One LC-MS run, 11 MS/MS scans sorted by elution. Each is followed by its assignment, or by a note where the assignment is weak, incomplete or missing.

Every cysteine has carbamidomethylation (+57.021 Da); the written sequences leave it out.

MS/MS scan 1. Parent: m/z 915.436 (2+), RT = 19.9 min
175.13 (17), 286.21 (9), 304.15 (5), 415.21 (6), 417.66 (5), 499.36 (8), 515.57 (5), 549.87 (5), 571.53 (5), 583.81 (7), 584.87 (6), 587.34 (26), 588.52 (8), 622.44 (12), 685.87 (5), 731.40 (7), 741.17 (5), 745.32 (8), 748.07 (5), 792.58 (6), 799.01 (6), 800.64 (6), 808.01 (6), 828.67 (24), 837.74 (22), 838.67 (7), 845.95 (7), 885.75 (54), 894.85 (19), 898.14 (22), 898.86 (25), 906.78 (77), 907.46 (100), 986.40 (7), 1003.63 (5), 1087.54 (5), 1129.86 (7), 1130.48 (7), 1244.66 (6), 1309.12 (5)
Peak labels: 175.13 y1 +R; 731.40 y7; 1130.48 y10 +REN; 622.44 y11++ +L; 837.74 y15++; 286.21 b2 +RE; 415.21 b3 +E; 587.34 b5 +GD; 828.67 b15++ or y15-H2O++; 906.78 parent-H2O++; 588.52 b5 M+1
Proposed peptide: REEGDLRENGGYHAAR
Conf.: 99%
Mods: none; Bonds covered: 7 of 15; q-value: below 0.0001

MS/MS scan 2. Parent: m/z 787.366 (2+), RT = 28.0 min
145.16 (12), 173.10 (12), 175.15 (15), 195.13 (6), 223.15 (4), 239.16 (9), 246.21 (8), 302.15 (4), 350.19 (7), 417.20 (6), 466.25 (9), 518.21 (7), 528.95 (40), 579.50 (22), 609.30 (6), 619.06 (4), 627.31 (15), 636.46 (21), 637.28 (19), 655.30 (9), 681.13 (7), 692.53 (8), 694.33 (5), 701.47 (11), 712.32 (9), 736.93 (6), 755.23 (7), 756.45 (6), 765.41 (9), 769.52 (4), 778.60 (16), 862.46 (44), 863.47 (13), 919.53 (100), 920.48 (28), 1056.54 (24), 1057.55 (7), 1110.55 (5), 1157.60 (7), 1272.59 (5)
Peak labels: 175.15 y1 +R; 246.21 y2 +A; 466.25 y4 +GY; 636.46 y6 +GL; 765.41 y7 +E; 862.46 y8 +P; 919.53 y9 +G; 1056.54 y10 +H; 528.95 y10++; 1157.60 y11 +T; 1272.59 y12 +D; 701.47 y13++ +E; 736.93 y14++ +A; 173.10 b2 +TA; 302.15 b3 +E; 417.20 b4 +D; 518.21 b5 +T; 655.30 b6 +H; 712.32 b7 +G; 692.53 y13-H2O++; 694.33 b7-H2O; 145.16 a2; 627.31 a6; 579.50 y5 or y11++; 778.60 parent-H2O++; 863.47 y8 M+1; 920.48 y9 M+1; 1057.55 y10 M+1
Proposed peptide: TAEDTHGPEGLGYAR
Conf.: 99%
Mods: none; Bonds covered: 12 of 14; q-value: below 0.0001

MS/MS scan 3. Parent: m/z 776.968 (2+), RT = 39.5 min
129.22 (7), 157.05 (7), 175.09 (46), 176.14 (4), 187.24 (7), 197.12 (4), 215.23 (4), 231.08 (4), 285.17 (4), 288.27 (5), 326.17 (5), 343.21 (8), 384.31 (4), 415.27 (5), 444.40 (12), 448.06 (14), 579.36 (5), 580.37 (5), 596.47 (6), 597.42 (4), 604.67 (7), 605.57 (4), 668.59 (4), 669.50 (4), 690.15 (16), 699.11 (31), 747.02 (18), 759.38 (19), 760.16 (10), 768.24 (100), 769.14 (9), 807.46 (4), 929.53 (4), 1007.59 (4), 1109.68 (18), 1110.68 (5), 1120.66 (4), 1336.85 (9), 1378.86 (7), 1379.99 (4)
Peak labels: 175.09 y1 +R; 444.40 y3 +LR; 699.11 y12++; 285.17 b2 +RQ; 1109.68 b10; 157.05 y1-H2O; 129.22 a1; 690.15 b12++ or y12-H2O++; 768.24 parent-H2O++; 1110.68 b10 M+1
Proposed peptide: RQPLLIVSSDLRR
Conf.: 90%
Mods: none; Bonds covered: 4 of 12; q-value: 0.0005

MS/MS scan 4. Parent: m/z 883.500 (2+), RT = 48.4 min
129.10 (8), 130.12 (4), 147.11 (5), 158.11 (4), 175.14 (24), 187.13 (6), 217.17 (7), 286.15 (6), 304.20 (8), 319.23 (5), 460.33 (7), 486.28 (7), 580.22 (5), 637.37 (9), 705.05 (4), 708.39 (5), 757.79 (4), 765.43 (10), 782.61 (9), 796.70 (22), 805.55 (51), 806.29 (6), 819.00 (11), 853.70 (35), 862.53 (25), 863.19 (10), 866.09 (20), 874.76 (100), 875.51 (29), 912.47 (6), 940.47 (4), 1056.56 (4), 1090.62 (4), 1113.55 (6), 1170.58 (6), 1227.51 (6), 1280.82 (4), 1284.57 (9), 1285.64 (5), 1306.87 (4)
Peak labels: 175.14 y1 +R; 304.20 y2 +E; 460.33 y3 +R; 1280.82 y11; 819.00 y14++ +SLR; 217.17 b2 +ES; 486.28 b4 +LR; 1306.87 b12; 796.70 b14++ +RE; 158.11 y1-NH3; 286.15 y2-H2O; 940.47 y8-NH3; 862.53 b8-H2O; 874.76 parent-H2O++
Proposed peptide: ESLRPLLASLPERER
Conf.: 90%
Mods: none; Bonds covered: 6 of 14; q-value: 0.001

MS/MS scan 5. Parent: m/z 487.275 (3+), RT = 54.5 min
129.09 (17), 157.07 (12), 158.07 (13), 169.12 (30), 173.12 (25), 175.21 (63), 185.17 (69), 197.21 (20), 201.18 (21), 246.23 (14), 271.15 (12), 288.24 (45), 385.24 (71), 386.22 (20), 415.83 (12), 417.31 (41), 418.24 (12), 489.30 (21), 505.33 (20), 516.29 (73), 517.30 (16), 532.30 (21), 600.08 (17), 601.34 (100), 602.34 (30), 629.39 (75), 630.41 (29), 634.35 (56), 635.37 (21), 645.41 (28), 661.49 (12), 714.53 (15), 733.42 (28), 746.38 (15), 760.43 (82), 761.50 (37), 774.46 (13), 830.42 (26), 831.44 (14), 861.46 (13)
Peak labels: 175.21 y1 +R; 288.24 y2 +L; 417.31 y3 +E; 601.34 y5 +LA; 714.53 y6 +L; 415.83 y11+++; 746.38 b7; 157.07 y1-H2O; 271.15 y2-NH3; 634.35 b12-H2O++; 418.24 y3 M+1; 602.34 y5 M+1
Proposed peptide: TNKTTAELLAELR
Conf.: 90%
Mods: none; Bonds covered: 6 of 12; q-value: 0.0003

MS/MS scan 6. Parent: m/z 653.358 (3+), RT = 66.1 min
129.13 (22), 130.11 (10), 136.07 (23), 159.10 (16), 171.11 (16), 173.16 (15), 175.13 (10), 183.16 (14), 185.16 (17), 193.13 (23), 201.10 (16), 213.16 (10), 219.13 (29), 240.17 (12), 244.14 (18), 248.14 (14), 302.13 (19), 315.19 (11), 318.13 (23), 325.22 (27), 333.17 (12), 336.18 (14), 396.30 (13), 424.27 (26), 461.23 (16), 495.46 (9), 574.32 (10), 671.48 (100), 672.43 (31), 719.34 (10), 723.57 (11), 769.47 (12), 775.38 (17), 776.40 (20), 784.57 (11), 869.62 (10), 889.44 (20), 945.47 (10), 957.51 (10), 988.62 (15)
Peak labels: 248.14 y2 +TK; 461.23 y4 +NV; 574.32 y5 +I; 671.48 y6 +P; 336.18 y6++; 784.57 y7 +I; 723.57 y13++; 495.46 b9++; 129.13 y1-H2O; 240.17 b2-H2O; 424.27 b4-H2O; 672.43 y6 M+1
Proposed peptide: EKAIAFAEENAIPINVTK
Conf.: 90%
Mods: none; Bonds covered: 7 of 17; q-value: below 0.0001

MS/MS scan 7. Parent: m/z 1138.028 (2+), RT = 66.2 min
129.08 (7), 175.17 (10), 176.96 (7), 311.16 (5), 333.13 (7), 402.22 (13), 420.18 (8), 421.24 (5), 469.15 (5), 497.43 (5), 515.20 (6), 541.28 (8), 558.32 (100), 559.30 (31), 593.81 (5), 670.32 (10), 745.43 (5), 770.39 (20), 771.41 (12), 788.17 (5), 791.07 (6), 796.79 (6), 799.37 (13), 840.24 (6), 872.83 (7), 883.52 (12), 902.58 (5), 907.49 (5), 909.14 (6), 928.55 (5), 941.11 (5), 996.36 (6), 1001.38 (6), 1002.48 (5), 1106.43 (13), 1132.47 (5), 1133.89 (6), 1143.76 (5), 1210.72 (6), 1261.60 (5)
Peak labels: 175.17 y1 +R; 558.32 y5; 770.39 y7 +PD; 883.52 y8 +L; 928.55 y16++; 333.13 b3 +GFQ; 420.18 b4 +S; 670.32 b6 +IH; 799.37 b7 +E; 1001.38 b9 +SD; 1132.47 b10 +M; 541.28 y5-NH3; 402.22 b4-H2O; 515.20 b5-H2O; 1261.60 b11-H2O; 176.96 a2; 559.30 y5 M+1
Proposed peptide: GFQSIHESDMM(ox)LLPDPNTAR
Conf.: 90%
Alternatives: GFQSIHESDM(ox)MLLPDPNTAR (prob. 10%)
Mods: oxidation on M11; Bonds covered: 10 of 19; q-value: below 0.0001

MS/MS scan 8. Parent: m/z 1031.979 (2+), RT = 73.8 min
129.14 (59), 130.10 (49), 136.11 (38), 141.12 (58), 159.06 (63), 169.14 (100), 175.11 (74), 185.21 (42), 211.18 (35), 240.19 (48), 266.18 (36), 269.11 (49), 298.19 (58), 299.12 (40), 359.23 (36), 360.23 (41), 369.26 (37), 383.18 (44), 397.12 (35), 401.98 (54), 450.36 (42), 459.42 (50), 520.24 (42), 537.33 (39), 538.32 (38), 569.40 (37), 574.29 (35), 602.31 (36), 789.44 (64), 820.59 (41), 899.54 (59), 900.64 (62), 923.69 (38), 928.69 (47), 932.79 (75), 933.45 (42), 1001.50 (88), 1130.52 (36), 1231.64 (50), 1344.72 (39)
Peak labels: 175.11 y1 +R; 360.23 y4 +GAG; 459.42 y5 +V; 574.29 y6 +D; 789.44 y9 +AGS; 1001.50 y11 +PD; 1130.52 y12 +E; 1231.64 y13 +T; 1344.72 y14 +L; 933.45 b9; 602.31 b6-H2O; 159.06 W immonium
Proposed peptide: GWGATM(ox)VLTEPDAGSDVGAGR
Conf.: 90%
Mods: oxidation on M6; Bonds covered: 9 of 20; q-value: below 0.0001

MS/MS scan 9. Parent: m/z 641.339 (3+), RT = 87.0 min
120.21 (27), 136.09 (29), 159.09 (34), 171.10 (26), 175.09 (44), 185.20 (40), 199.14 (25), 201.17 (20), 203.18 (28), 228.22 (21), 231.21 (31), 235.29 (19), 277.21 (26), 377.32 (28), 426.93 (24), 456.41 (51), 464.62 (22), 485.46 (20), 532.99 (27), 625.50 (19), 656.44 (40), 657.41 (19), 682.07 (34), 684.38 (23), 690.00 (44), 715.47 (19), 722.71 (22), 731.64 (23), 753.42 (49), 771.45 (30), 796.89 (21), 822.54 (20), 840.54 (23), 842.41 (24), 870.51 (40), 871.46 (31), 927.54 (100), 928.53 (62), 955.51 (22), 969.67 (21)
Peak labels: 175.09 y1 +R; 377.32 y3 +TT; 228.22 b4++; 185.20 a2; 690.00 y12-H2O++ or y6; 120.21 F immonium; 136.09 Y immonium
Proposed peptide: IVEIAPVFAEYQANTTR
Conf.: 65%
Alternatives: another sequence or form (prob. 35%)

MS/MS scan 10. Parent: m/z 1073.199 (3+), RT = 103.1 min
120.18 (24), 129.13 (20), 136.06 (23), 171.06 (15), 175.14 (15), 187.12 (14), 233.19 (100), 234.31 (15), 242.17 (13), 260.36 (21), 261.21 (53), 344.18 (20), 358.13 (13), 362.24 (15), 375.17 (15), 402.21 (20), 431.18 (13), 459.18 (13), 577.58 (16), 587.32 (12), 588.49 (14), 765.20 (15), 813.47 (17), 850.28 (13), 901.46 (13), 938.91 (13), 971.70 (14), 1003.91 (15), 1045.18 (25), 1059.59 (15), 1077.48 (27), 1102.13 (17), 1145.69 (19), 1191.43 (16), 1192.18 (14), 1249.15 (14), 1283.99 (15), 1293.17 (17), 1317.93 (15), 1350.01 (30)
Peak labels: 402.21 y4; 459.18 y5 +G; 587.32 y7 +GA; 813.47 y9 +PE; 577.58 y12++ +LAR; 588.49 y17+++; 938.91 y18++ +N; 1003.91 y19++ +E; 1077.48 y20++ +F; 1191.43 y22++ +DL; 1350.01 y25++ +DSD; 261.21 b2 +FI; 362.24 b3 +T; 129.13 y1-H2O; 344.18 b3-H2O; 431.18 b4-H2O; 233.19 a2; 120.18 F immonium
Proposed peptide: FITSADSDDLFENIM(ox)HLVLARPEGAGPGTK
Conf.: 90%
Mods: oxidation on M15; Bonds covered: 13 of 29; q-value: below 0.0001

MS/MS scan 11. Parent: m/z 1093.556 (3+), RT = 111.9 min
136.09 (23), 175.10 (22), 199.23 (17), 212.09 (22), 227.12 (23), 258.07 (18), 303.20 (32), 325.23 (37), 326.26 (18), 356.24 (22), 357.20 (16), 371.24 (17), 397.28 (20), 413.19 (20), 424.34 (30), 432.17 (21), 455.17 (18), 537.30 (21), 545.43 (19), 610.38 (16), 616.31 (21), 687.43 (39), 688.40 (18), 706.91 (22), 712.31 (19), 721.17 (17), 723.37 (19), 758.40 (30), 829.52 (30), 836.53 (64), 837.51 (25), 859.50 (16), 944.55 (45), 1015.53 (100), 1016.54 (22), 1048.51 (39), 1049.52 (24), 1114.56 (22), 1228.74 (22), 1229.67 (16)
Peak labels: 175.10 y1 +R; 303.20 y3 +GA; 432.17 y4 +E; 545.43 y5 +L; 616.31 y6 +A; 687.43 y7 +A; 758.40 y8 +A; 829.52 y9 +A; 944.55 y10 +D; 1015.53 y11 +A; 1114.56 y12 +V; 1228.74 y13 +N; 227.12 b2 +LL; 413.19 b4 +AD; 836.53 b8; 199.23 a2; 688.40 y7 M+1; 837.51 b8 M+1; 1016.54 y11 M+1; 1229.67 y13 M+1
Proposed peptide: LLADPNLVPEEVAGEFLNENVADAAAALEGAR
Conf.: 90%
Mods: none; Bonds covered: 15 of 31; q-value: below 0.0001

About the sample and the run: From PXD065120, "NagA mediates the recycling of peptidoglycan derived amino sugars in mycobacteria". Taxonomy: Mycolicibacterium smegmatis. Whole-cell proteomics of Mycobacterium smegmatis wild type and a nagA deletion mutant grown in 7H9 medium to mid-exponential phase. The study asks how loss of the GlcNAc-6-P deacetylase NagA changes cell wall related protein abundance. Digestion enzyme: trypsin. Instrument = Orbitrap Fusion. Fragment masses are of low resolution, good to about 0.5 m/z.